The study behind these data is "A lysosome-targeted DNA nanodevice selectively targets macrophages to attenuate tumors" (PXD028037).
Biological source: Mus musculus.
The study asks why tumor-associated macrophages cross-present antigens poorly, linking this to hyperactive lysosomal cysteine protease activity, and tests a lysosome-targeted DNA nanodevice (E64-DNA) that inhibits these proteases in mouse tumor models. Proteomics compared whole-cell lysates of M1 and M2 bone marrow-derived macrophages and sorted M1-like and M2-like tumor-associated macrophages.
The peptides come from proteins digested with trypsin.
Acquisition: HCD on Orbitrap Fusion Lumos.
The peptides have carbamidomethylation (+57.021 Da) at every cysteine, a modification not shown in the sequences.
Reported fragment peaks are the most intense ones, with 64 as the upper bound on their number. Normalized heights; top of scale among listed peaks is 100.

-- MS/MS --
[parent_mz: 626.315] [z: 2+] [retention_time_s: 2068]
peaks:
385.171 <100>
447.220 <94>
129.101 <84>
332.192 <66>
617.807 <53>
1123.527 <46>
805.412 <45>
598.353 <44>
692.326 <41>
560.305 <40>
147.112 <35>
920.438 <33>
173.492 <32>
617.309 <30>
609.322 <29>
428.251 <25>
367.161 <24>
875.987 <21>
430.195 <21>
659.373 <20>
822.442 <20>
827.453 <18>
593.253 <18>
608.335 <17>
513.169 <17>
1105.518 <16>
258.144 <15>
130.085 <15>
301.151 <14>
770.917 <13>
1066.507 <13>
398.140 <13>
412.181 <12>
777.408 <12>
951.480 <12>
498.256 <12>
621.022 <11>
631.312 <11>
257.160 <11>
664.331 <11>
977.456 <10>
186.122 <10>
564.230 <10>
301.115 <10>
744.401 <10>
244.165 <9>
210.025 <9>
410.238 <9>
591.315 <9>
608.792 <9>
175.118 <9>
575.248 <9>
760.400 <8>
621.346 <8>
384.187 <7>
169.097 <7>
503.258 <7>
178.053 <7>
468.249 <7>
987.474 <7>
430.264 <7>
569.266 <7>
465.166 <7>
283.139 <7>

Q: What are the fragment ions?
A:
- 129.101: y1-H2O
- 130.085: y1-NH3
- 147.112: y1
- 169.097: b2-NH3
- 186.122: b2
- 257.160: y2-H2O
- 258.144: y2-NH3
- 283.139: b3-H2O
- 301.115: int N[Deamidated]GQ
- 301.151: b3
- 332.192: y3
- 412.181: b4-H2O
- 430.195: b4
- 447.220: y4
- 560.305: y5
- 575.248: b5-H2O
- 593.253: b5
- 617.309: precursor-H2O^2
- 617.807: precursor-NH3^2
- 659.373: y6
- 664.331: a6
- 692.326: b6
- 805.412: b7
- 822.442: y7
- 920.438: b8
- 951.480: y8
- 977.456: b9
- 1066.507: y9
- 1105.518: b10
- 1123.527: y10

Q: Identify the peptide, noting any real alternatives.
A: KGDEYVIN[Deamidated]GQK
ID confidence: confident
Close rivals: none close

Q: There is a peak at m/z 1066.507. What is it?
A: m/z 1066.507, ion y9, the last 9 residues (DEYVINGQK), charge 1+.